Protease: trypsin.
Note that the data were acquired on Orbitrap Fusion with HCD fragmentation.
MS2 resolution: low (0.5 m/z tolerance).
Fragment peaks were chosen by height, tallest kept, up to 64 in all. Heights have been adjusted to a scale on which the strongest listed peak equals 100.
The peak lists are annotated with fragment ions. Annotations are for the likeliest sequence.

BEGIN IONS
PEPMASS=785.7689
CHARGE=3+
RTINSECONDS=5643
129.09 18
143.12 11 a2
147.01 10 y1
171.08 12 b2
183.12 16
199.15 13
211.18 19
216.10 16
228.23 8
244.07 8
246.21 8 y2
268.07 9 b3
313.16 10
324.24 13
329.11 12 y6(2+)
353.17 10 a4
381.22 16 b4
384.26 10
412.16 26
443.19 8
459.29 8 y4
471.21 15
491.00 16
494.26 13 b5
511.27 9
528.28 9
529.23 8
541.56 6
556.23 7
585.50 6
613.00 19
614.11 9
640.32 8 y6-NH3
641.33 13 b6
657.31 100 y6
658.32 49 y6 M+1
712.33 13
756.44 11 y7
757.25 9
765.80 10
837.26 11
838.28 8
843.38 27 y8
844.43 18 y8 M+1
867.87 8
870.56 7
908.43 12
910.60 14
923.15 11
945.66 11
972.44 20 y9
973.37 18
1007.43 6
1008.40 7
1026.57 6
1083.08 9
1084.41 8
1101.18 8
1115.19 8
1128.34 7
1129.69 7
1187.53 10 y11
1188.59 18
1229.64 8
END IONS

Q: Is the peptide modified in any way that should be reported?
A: None.

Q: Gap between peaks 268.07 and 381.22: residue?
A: Peak-to-peak difference 113.15; matches leucine or isoleucine (L/I), residue mass 113.08.

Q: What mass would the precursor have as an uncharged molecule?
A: Taking the proton mass 1.00728 off the m/z and then multiplying by 3 gives 2354.285 Da.

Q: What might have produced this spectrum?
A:
- GIPLLFLQNTASQESVPTNVVK - 99%

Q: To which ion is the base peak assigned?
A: m/z 657.31 is labelled y6, which refers to the last 6 residues (PTNVVK), charge 1+.

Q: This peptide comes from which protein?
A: methylcrotonoyl-CoA carboxylase (LOC108714206, A0A8J1MYD4), residues 399 to 420 (other genes whose proteins hold it: 1).

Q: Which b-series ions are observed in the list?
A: b2, b3, b4, b5 and b6.

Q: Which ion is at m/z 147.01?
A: Assignment for m/z 147.01: y1, i.e. the last residue (K), charge 1+.